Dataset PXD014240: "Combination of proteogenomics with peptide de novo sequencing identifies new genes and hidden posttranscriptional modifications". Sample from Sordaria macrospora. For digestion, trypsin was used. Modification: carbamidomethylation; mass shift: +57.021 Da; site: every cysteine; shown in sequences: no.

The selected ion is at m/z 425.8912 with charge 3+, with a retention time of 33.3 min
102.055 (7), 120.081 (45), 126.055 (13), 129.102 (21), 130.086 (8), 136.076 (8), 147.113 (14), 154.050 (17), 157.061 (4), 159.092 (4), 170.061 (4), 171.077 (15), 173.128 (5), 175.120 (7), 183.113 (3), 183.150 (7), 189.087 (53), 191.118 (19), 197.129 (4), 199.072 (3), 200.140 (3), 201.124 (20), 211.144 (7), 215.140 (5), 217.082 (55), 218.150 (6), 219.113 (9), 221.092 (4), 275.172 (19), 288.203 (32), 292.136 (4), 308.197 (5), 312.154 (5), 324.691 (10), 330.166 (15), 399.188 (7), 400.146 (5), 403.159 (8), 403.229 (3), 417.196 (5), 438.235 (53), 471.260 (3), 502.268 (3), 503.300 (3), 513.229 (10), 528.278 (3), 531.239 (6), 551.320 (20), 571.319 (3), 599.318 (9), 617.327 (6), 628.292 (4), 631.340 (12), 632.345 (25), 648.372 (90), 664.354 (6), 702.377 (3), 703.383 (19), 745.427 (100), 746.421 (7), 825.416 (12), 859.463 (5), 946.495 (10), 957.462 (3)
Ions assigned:
745.427 → y_7
648.372 → y_6
217.082 → b_2
438.235 → y_4
189.087 → a_2
129.102 → y_1-H2O
201.124 → y_2-NH3
551.320 → y_5
275.172 → y_3
330.166 → b_3
147.113 → y_1
631.340 → y_6-NH3
513.229 → b_5-H2O
946.495 → y_9
324.691 → y_6^2
599.318 → internal PPIYGA
136.076 → Imm-Y
130.086 → y_1-NH3
211.144 → internal PI
399.188 → b_4-H2O
183.150 → internal PI-CO
102.055 → Imm-E
531.239 → b_5
218.150 → y_2
859.463 → y_8
417.196 → b_4
312.154 → b_3-H2O
308.197 → internal PPI
628.292 → b_6
221.092 → internal YG
199.072 → b_2-H2O
502.268 → internal PIYGA
528.278 → internal PPIYG
471.260 → internal PPIY
200.140 → y_2-H2O
Shortlist: {"SEISNPPIYGAK": "99%"}
Monoisotopic mass: 1274.6507 Da | Mass error: +0.9 ppm | Share of listed intensity explained: 68% | Residues whose order the peaks leave open: S1-E2